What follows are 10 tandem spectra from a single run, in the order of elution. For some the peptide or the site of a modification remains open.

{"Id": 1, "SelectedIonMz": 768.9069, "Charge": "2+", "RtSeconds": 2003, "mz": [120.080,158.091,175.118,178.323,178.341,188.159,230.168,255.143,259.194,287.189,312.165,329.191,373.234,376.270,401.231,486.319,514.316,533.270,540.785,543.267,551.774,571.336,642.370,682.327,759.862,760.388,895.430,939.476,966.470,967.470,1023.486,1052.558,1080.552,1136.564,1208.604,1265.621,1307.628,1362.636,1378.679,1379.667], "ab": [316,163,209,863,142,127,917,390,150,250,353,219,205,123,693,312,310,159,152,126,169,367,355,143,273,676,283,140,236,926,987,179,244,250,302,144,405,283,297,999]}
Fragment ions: 158.091 y(1)-NH3, 175.118 y(1), 230.168 cleaved tag, 255.143 y(2)-NH3, 259.194 a(1), 287.189 b(1), 312.165 y(3)-NH3, 329.191 y(3), 373.234 a(2), 401.231 b(2), 486.319 a(3), 514.316 b(3), 571.336 b(4), 642.370 b(5), 760.388 parent-NH3 2+, 895.430 y(9), 939.476 a(9), 966.470 y(10), 967.470 b(9), 1023.486 y(11), 1052.558 a(10), 1080.552 b(10), 1136.564 y(12), 1208.604 b(11), 1265.621 b(12)
Rank 1: [+229.1629]-GNLGAGNGN[-17.0265]LQGPR
Reliability: 0.35
Not ruled out: [+229.1629]-GNLGAGN[-17.0265]GNLQGPR, 0.35; another sequence or form, 0.30
Localization is not certain.
Neutral mass: 1535.799 Da

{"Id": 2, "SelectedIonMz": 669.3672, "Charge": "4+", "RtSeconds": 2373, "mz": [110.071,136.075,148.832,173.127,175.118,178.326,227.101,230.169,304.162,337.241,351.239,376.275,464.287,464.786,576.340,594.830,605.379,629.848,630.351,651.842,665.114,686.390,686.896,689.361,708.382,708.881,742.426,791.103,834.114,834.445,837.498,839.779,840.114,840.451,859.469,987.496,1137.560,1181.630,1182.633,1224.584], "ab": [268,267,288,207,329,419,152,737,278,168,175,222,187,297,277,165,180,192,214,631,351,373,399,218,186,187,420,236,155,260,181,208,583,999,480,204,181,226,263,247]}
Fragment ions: 175.118 y(1), 230.169 cleaved tag, 304.162 y(2), 351.239 b(2) 2+, 464.287 b(4) 2+, 464.786 b(4) 2+ iso1, 629.848 y(9) 2+, 630.351 y(9) 2+ iso1, 651.842 b(7) 2+, 686.390 y(10) 2+, 686.896 y(10) 2+ iso1, 708.382 b(8) 2+, 708.881 b(8) 2+ iso1
Rank 1: [+229.1629]-K[+229.1629]NPEMEDLPSK[+229.1629]GVQEER as its M+1 isotope
Reliability: 0.90
Calculated monoisotopic mass: 2672.4412 Da | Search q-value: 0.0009 | Neutral mass: 2673.440 Da (M+1 peak) | Order not shown by the fragments: K1-N2, P3-E4, M5-D7, P9-E15

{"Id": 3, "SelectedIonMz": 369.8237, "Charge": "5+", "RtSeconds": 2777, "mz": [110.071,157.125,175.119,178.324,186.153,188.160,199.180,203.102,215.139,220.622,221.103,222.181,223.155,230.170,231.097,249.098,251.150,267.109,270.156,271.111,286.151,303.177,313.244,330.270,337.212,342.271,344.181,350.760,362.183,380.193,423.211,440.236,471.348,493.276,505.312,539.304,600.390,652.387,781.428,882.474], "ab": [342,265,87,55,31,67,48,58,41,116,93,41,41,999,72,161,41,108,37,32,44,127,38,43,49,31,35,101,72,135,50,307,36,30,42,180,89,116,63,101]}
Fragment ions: 110.071 immonium H, 175.119 y(1), 220.622 y(3) 2+, 230.170 cleaved tag, 270.156 y(4) 2+, 286.151 y(2)-NH3, 303.177 y(2), 330.270 a(1), 344.181 internal ITE, 362.183 internal LEH-H2O, 380.193 internal LEH, 423.211 y(3)-NH3, 440.236 y(3), 471.348 b(2), 493.276 internal LEHL, 539.304 y(4), 600.390 b(3), 652.387 y(5), 781.428 y(6), 882.474 y(7)
Rank 1: K[+229.1629]LEHLITELVHQR
Reliability: 0.65
Not ruled out: [+229.1629]-KLEHLITELVHQR, 0.35
Localization is not certain.
Neutral mass: 1844.082 Da

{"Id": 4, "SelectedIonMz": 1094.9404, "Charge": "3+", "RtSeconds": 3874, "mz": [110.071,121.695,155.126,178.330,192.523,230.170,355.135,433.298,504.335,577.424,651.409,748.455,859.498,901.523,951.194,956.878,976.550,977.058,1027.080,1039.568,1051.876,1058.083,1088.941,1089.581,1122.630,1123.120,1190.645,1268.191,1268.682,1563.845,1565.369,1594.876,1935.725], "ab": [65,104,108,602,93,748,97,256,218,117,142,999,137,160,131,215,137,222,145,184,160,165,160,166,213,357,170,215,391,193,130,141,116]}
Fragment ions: 110.071 immonium H, 230.170 cleaved tag, 433.298 y(2), 504.335 y(3), 651.409 y(4), 748.455 y(5), 859.498 y(6)-NH3, 901.523 y(11) 2+, 956.878 y(18) 3+, 1039.568 y(7), 1058.083 b(13) 2+, 1088.941 parent-H2O 3+, 1122.630 b(14) 2+, 1268.191 b(16) 2+, 1268.682 b(16) 2+ iso1, 1594.876 b(11)
Rank 1: IWDTTQK[+229.1629]EHLLK[+229.1629]YEYQPFAGK[+229.1629]
Reliability: 0.90
Calculated monoisotopic mass: 3281.8057 Da | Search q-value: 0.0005 | Neutral mass: 3281.799 Da | Order not shown by the fragments: I1-D3, T4-L10, K12-Y13, Y15-Q16, G20-K21

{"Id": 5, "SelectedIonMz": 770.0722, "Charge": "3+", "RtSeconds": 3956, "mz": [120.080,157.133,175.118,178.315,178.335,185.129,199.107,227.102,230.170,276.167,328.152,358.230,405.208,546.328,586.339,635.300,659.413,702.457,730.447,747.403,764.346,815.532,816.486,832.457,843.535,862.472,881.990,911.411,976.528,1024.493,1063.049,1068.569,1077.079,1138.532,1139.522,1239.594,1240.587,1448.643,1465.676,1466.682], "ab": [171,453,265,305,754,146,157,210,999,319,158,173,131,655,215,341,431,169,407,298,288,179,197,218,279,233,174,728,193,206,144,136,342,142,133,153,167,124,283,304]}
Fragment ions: 120.080 immonium F, 157.133 a(2), 175.118 y(1), 185.129 b(2), 230.170 cleaved tag, 276.167 y(2), 328.152 internal PET, 405.208 y(3), 546.328 internal GMK[+229.1629], 635.300 y(5), 659.413 internal LGMK[+229.1629], 702.457 a(5), 730.447 b(5), 764.346 y(6), 843.535 b(6), 911.411 y(7), 1024.493 y(8), 1138.532 y(9), 1239.594 y(10), 1240.587 y(10) iso1, 1448.643 y(12)-NH3, 1465.676 y(12), 1466.682 y(12) iso1
Rank 1: ALGMK[+229.1629]LPETNLFETEETR
Reliability: 0.99
Calculated monoisotopic mass: 2307.1983 Da | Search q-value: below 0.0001 | Neutral mass: 2307.195 Da | Order not shown by the fragments: A1-L2, G3-K5, P7-E8, T14-E15

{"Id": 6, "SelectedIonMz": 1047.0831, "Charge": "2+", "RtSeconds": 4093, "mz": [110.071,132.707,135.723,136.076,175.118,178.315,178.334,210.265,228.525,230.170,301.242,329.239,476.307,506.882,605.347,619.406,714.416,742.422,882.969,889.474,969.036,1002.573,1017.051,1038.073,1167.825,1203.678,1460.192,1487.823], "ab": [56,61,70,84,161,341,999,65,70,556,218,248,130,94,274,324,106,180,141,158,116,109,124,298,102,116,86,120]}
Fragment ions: 110.071 immonium H, 175.118 y(1), 230.170 cleaved tag, 301.242 a(1), 329.239 b(1), 476.307 b(2), 605.347 b(3), 619.406 y(3), 714.416 a(4), 742.422 b(4), 889.474 b(5), 1002.573 b(6), 1038.073 parent-NH3 2+, 1203.678 y(8), 1487.823 y(10)
Rank 1: [+229.1629]-VFEHFLENLDK[+229.1629]SR as its M+1 isotope
Reliability: 0.99
Calculated monoisotopic mass: 2091.1519 Da | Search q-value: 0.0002 | Neutral mass: 2092.152 Da (M+1 peak) | Order not shown by the fragments: E7-D10, K11-S12

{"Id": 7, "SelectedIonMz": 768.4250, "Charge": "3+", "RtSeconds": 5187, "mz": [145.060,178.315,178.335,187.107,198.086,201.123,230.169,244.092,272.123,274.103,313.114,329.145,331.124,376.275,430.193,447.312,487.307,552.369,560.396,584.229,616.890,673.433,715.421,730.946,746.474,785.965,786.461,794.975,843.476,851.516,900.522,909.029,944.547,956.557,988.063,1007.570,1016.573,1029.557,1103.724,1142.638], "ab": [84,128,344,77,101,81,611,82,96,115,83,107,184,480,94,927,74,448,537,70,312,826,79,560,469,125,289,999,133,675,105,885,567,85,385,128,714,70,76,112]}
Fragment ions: 145.060 a(2), 230.169 cleaved tag, 244.092 internal QD, 272.123 b(3), 274.103 internal SAD, 329.145 b(4), 331.124 internal GSAD, 376.275 y(1), 447.312 y(2), 487.307 internal EK[+229.1629], 552.369 y(5) 2+, 560.396 y(3), 584.229 b(7)-H2O, 616.890 y(6) 2+, 673.433 y(7) 2+, 715.421 internal DLEK[+229.1629], 730.946 y(8) 2+, 746.474 y(4), 785.965 y(9)-H2O 2+, 786.461 y(9)-NH3 2+, 794.975 y(9) 2+, 851.516 y(10) 2+, 900.522 y(11)-NH3 2+, 909.029 y(11) 2+, 944.547 y(12) 2+, 988.063 y(13) 2+, 1007.570 y(14)-H2O 2+, 1016.573 y(14) 2+, 1103.724 y(5)
Rank 1: GDVGSADIQDLEK[+229.1629]WLAK[+229.1629]
Reliability: 0.99
Calculated monoisotopic mass: 2302.2575 Da | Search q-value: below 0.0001 | Neutral mass: 2302.253 Da | Order not shown by the fragments: G1-V3

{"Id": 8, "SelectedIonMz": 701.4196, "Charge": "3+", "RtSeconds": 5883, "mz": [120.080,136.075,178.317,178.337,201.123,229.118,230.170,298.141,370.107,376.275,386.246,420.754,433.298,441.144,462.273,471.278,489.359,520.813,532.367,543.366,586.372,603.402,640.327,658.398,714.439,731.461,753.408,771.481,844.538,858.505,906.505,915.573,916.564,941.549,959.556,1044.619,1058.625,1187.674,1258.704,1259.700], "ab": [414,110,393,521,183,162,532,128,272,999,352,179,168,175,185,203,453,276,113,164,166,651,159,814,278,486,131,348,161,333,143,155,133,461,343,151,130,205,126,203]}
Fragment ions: 201.123 internal LS, 229.118 internal DL, 230.170 cleaved tag, 376.275 y(1), 386.246 b(4) 2+, 420.754 b(5)-H2O 2+, 471.278 b(6)-H2O 2+, 489.359 y(2), 520.813 b(7)-H2O 2+, 543.366 b(2), 586.372 y(3)-NH3, 603.402 y(3), 658.398 b(3), 714.439 y(4)-NH3, 731.461 y(4), 771.481 b(4), 844.538 y(5), 858.505 b(5), 915.573 y(6), 941.549 b(6)-H2O, 959.556 b(6), 1044.619 y(7), 1058.625 b(7), 1187.674 b(8), 1258.704 b(9)
Rank 1: [+229.1629]-IK[+72.0211]DLSTVEALQNLK[+229.1629]
Reliability: 0.75
Not ruled out: another sequence or form, 0.25
Neutral mass: 2101.237 Da

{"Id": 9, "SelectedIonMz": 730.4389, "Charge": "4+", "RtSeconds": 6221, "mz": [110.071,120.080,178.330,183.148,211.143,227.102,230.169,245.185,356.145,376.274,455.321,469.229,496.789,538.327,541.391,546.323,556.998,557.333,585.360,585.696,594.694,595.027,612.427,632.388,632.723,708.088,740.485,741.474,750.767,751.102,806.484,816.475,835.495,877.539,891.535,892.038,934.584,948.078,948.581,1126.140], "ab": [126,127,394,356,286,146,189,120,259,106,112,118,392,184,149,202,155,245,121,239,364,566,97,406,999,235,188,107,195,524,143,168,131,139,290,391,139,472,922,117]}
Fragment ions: 110.071 immonium H, 230.169 cleaved tag, 245.185 y(2), 356.145 internal PEE, 455.321 y(4), 469.229 internal LPEE, 496.789 b(7) 2+, 541.391 b(3), 546.323 b(8) 2+, 556.998 b(11) 3+, 557.333 b(11) 3+ iso1, 594.694 b(12) 3+, 595.027 b(12) 3+ iso1, 612.427 b(4), 632.388 b(13) 3+, 740.485 b(5), 750.767 b(16) 3+, 806.484 b(10) 2+, 877.539 b(6), 891.535 b(12) 2+, 892.038 b(12) 2+ iso1, 948.078 b(13) 2+, 948.581 b(13) 2+ iso1
Rank 1: [+229.1629]-VLVAQHDVYK[+229.1629]GLLPEELTPLIL
Reliability: 0.99
Calculated monoisotopic mass: 2917.7298 Da | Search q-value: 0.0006 | Neutral mass: 2917.726 Da | Order not shown by the fragments: V1-V3, Y9-K10, P14-E16, L17-T18, P19-L20

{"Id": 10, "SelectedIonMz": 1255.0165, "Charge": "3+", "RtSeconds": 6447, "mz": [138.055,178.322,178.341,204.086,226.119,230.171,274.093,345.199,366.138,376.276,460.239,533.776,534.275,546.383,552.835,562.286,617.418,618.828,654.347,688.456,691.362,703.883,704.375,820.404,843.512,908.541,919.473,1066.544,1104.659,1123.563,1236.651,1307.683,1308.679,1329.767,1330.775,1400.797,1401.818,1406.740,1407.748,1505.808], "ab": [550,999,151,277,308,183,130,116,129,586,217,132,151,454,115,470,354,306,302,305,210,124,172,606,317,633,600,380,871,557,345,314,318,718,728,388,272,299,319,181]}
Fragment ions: 226.119 internal PQ, 230.171 cleaved tag, 345.199 b(1), 376.276 y(1), 546.383 y(3), 552.835 y(9) 2+, 617.418 y(4), 688.456 y(5), 691.362 b(4), 820.404 b(5), 908.541 y(7), 919.473 b(6), 1066.544 b(7), 1104.659 y(9), 1123.563 b(8), 1236.651 b(9), 1307.683 b(10), 1308.679 b(10) iso1, 1329.767 y(11), 1330.775 y(11) iso1, 1406.740 b(11), 1407.748 b(11) iso1, 1505.808 b(12)
Rank 1: [+229.1629]-DAFQEVFGLAVVVGEAGQSNIAPQPVGYAAGLK[+229.1629] as its M+2 isotope
Reliability: 0.99
Calculated monoisotopic mass: 3760.0242 Da | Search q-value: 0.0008 | Neutral mass: 3762.028 Da (M+2 peak) | Order not shown by the fragments: A2-Q4, V13-A22, P23-Q24, P25-V26, G27-Y28, G31-L32

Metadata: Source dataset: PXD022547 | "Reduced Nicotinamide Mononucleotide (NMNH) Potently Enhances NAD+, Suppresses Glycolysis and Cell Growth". The sample was taken from Homo sapiens. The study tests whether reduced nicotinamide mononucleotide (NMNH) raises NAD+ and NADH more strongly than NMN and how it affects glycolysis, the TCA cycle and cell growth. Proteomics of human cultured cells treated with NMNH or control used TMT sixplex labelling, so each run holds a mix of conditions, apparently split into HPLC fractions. Proteins were subjected to digestion with trypsin. Acquisition: HCD on Orbitrap Fusion Lumos.